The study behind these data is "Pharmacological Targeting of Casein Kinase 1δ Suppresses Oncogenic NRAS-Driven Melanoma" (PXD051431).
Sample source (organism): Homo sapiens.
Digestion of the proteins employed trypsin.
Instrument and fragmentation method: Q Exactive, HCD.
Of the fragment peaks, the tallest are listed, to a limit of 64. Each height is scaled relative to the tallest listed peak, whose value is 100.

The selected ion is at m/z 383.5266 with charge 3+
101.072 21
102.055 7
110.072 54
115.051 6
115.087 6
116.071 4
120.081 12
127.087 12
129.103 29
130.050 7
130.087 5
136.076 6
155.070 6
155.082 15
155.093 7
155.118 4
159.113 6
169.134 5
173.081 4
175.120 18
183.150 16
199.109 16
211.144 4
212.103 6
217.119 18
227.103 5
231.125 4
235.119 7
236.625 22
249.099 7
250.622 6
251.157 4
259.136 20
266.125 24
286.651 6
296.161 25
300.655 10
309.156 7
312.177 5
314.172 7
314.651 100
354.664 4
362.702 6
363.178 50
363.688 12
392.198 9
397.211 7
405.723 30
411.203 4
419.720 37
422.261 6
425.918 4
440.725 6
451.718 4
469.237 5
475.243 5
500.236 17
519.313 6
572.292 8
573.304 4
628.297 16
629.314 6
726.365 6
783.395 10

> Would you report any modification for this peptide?
None.

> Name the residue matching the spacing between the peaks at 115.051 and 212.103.
Difference 97.052, in line with proline (P) (residue mass 97.053).

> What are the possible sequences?
#1 GGPGPGPGPYHR | 99%

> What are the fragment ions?
immonium H (110.072) | y(1) (175.120) | y(6)²⁺ (363.688) | y(7) (783.395) | y(7)²⁺ (392.198) | y(4) (572.292) | internal GPGP (309.156) | y(6) (726.365) | immonium Y (136.076) | y(8)²⁺ (440.725) | y(4)²⁺ (286.651) | b(3) (212.103) | b(2) (115.051) | y(5) (629.314) | y(9)²⁺ (469.237) | y(2) (312.177) | y(3) (475.243)

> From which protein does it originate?
Serine/threonine-protein phosphatase 1 regulatory subunit 10 (PPP1R10, Q96QC0), residues 694 to 705.

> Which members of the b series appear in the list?
b2 and b3.